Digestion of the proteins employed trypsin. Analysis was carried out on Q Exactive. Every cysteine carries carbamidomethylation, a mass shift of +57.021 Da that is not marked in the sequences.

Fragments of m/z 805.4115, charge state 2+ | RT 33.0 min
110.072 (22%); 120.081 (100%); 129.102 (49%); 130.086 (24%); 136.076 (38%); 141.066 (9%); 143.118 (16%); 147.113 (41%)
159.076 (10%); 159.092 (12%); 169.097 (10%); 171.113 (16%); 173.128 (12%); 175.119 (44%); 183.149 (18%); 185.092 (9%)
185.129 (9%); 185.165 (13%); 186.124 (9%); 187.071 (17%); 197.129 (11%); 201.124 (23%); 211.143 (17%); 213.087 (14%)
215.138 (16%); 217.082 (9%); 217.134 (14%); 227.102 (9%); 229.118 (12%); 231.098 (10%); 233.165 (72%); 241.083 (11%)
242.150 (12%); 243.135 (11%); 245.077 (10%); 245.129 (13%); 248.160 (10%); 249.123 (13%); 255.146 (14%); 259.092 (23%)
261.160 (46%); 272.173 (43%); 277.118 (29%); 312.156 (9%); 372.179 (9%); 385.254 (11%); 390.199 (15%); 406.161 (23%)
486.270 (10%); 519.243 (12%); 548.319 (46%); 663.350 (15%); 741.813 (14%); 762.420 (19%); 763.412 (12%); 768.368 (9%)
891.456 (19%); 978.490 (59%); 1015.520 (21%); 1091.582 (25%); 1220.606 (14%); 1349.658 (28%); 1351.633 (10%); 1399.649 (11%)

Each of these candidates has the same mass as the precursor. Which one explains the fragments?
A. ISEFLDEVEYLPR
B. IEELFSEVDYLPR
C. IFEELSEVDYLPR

Best fit: C
The counts of b and y ions that match are 5 for A, 10 for B and 14 for C.

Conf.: 0.99
Assignments:
y1	175.12
y2	272.17
y3	385.25
y4	548.32
y5	663.35
y6	762.42
y7	891.46
y8	978.49
y9	1091.58
y10	1220.61
y11	1349.66
b2	261.16
b3	390.20
b4	519.24
y2-17	255.15
a2	233.17
int LS-28	173.13
int LP-28	183.15
int LS	201.12
int LP	211.14
int EL-28	215.14
int SE	217.08
int EV	229.12
int EE-28	231.10
int EE-18	241.08
int EL	243.14
int FE-28	249.12
int EE	259.09
int FE	277.12
int EEL	372.18
int FEE	406.16
imm(F)	120.08
imm(Y)	136.08